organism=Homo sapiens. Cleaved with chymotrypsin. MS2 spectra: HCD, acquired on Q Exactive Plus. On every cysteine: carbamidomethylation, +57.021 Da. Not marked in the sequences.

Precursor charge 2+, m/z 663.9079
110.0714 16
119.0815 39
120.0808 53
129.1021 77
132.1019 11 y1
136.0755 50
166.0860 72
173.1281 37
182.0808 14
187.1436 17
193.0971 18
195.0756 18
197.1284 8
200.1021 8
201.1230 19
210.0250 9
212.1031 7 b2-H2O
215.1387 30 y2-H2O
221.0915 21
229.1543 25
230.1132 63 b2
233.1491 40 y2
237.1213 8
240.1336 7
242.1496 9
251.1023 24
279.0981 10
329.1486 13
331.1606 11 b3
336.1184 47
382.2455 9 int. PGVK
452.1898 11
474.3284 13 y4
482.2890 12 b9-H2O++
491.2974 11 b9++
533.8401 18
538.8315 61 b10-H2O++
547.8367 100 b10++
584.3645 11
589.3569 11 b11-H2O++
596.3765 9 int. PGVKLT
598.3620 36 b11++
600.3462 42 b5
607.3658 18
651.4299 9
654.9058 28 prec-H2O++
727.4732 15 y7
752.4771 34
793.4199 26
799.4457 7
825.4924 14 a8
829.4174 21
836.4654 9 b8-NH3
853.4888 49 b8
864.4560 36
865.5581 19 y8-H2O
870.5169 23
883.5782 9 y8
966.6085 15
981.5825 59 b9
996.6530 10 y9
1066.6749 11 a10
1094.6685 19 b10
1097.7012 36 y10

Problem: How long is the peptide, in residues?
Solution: It has 12 residues.

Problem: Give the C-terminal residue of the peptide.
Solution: L/I, leucine or isoleucine.

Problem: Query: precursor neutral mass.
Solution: 1325.801 Da. Working: subtract the proton mass 1.00728 from the m/z, then multiply by 2.

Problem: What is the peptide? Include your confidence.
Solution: TQTLRPGVKLTL, very strong

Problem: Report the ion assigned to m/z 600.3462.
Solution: The signal at m/z 600.3462 corresponds to b5, namely the first 5 residues (TQTLR), charge 1+.

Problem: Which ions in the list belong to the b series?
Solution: b2, b3, b5, b8, b9, b10 and b11.

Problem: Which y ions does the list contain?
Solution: y1, y2, y4, y7, y8, y9 and y10.

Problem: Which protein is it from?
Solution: Non-selective voltage-gated ion channel VDAC2 (VDAC2, P45880), residues 259 to 270; it is shared, with other genes numbering 1.